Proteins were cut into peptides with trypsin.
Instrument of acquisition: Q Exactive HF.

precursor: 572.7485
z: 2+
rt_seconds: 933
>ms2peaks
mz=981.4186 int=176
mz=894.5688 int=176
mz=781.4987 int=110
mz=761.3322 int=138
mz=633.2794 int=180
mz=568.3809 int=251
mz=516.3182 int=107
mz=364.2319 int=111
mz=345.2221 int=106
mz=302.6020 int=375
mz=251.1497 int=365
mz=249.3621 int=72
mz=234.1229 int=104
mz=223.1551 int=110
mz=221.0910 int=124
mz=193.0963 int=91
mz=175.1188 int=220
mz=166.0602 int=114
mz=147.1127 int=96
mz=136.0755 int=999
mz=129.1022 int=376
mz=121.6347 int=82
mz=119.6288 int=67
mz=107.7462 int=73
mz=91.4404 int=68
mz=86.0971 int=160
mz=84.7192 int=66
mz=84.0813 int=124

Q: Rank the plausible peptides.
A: YGYQEEAER (confidence 99%)

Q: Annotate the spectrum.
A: imm Y 136.0755; y1 175.1188; a2 193.0963; b2 221.0910; y5 633.2794; y6 761.3322; y8 981.4186